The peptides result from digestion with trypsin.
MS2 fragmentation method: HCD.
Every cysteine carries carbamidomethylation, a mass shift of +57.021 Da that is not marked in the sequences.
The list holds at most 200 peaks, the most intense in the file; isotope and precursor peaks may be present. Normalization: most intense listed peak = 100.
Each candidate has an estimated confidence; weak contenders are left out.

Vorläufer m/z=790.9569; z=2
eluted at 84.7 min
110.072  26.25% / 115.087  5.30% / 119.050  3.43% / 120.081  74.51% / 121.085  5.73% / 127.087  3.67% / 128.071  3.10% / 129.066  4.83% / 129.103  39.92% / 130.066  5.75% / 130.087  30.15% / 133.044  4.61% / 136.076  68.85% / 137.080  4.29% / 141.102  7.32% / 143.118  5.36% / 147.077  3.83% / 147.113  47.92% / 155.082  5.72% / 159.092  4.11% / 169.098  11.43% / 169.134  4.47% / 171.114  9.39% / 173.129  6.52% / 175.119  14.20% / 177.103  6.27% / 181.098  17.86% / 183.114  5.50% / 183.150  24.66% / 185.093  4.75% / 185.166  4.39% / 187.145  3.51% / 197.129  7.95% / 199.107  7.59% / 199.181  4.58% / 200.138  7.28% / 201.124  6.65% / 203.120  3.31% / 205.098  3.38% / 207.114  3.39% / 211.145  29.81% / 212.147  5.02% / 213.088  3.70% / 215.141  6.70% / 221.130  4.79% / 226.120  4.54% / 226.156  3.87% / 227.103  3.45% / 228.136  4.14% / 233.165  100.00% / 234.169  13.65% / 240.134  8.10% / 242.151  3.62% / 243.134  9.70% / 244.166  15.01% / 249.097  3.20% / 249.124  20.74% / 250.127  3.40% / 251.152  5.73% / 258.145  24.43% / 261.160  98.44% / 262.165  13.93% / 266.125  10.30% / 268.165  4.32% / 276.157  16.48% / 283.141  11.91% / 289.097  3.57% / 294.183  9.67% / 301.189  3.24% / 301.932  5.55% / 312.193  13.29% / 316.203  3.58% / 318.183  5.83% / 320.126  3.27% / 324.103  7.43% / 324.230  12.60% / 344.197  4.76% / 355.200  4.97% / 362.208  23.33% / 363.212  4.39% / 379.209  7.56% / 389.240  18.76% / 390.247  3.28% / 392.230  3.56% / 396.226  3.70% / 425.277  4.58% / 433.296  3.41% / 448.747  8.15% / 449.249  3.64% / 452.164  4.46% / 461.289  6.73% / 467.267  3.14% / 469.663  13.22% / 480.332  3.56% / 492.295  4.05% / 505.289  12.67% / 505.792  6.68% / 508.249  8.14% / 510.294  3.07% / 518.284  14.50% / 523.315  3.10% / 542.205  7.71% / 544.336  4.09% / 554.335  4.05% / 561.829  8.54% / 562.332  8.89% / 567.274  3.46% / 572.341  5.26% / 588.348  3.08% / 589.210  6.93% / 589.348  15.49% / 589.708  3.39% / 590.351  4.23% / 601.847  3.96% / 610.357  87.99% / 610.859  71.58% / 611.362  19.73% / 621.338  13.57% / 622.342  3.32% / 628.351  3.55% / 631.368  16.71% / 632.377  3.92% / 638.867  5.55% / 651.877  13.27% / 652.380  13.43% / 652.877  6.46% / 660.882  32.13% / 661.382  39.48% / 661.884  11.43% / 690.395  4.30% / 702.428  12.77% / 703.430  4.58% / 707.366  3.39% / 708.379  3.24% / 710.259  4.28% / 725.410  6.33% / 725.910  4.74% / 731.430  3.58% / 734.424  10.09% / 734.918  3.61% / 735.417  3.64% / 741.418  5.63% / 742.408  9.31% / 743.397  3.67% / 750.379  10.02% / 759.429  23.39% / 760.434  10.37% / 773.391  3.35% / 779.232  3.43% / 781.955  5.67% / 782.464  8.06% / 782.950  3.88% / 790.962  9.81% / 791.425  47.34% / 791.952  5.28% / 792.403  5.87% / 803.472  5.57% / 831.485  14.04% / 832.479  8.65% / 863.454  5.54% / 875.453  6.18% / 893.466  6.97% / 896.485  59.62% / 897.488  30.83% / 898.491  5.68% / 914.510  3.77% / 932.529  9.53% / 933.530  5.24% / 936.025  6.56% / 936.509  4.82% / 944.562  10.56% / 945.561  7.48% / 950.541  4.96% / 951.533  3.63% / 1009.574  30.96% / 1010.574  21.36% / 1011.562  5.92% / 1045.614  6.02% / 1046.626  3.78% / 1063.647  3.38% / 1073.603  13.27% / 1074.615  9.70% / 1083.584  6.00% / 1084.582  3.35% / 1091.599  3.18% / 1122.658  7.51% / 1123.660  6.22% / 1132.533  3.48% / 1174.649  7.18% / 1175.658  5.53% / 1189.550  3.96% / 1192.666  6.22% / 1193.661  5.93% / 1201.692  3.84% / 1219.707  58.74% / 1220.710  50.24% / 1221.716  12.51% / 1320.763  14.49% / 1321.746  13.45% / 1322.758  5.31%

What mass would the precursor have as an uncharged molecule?
1579.899 Da, obtained as 2 × (m/z − 1.00728).

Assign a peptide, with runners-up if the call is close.
  IFTPLLHQIELEK: confident

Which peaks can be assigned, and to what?
a2 233.17
b2 261.16
y10^2 610.36
F immonium 120.08
y10^2 M+1 610.86
y7 896.49
y10 1219.71
y10 M+1 1220.71
y1 147.11
y1-18 129.10
y11^2 M+1 661.38
y11^2 660.88
y8 1009.57
y7 M+1 897.49
y1-17 130.09
int PL 211.15
H immonium 110.07
int PL-28 183.15
y2-18 258.15
y6 759.43
b3 362.21
y8 M+1 1010.57
int FT 249.12
y10^2 M+2 611.36
y3 389.24
int TP-18 181.10
y5 631.37
y2 276.16
int PLLHQ 589.35
y4 518.28
y11 1320.76
b2 M+1 262.17
a2 M+1 234.17
y11-18^2 M+1 652.38
int TPL 312.19
y11-18^2 651.88
int PLLHQI 702.43
y8^2 505.29
int PLL 324.23
y10 M+2 1221.72
y11^2 M+2 661.88
y6 M+1 760.43
int HQ 266.13
y12^2 734.42
p^2 790.96
int IE 243.13
int TPL-18 294.18
b8-18 932.53
int TP-28 171.11
y6-17 742.41
y9^2 M+1 562.33
y9^2 561.83
y7^2 448.75
int HQIE 508.25
int TP 199.11
int LHQ 379.21
y9 1122.66
int PLLH 461.29
int IE-28 215.14
y8^2 M+1 505.79
y11-18^2 M+2 652.88
y12-18^2 725.41
y9 M+1 1123.66
b10 1192.67
b9-18 1045.61
b10 M+1 1193.66
F immonium M+1 121.09
int LH 251.15
y7 M+2 898.49
p-18^2 781.96
y6-18 741.42
b5 572.34
b8-18 M+1 933.53
int PL M+1 212.15
b8 950.54
int FT-28 221.13
b3-18 344.20
y12-18^2 M+1 725.91
int TPLL 425.28
int PLLHQI M+1 703.43
b3 M+1 363.21
int PLLHQ M+1 590.35
int LLHQ 492.30
b5-18 554.34
y10-17^2 601.85
y5 M+1 632.38
y10-18 1201.69
b9-18 M+1 1046.63
y7^2 M+1 449.25
int QI 242.15
int FT M+1 250.13
y3 M+1 390.25
b8-17^2 467.27
b9-18^2 523.32

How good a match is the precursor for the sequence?
The m/z should be 790.9560 in theory, so the error is +1.2 ppm.